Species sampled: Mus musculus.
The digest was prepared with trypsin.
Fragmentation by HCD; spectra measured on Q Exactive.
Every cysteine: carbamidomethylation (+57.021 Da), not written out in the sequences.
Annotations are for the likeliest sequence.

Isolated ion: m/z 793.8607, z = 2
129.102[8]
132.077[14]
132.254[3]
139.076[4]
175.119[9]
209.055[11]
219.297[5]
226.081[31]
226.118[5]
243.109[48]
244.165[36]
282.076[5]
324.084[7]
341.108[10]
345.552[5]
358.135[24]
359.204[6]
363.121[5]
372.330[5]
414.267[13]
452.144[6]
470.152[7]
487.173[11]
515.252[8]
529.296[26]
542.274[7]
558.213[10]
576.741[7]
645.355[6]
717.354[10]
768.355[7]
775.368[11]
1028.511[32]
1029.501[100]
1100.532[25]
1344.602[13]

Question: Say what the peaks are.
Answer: 244.165 y2, 414.267 y4, 529.296 y5, 717.354 y7, 1029.501 y10, 515.252 y10^2, 1100.532 y11, 1344.602 y13, 243.109 b2, 358.135 b3, 487.173 b4, 558.213 b5, 129.102 y1-H2O, 226.081 b2-NH3, 341.108 b3-NH3, 470.152 b4-NH3, 226.118 int PQ

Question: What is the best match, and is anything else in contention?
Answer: NQDEAPQSGMN[Deamidated]GLPK
How sure: 0.99

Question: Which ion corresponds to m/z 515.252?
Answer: The annotation at m/z 515.252 is y10^2, which stands for the last 10 residues (PQSGMNGLPK), charge 2+.

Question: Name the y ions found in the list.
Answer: y2, y4, y5, y7, y10, y11 and y13.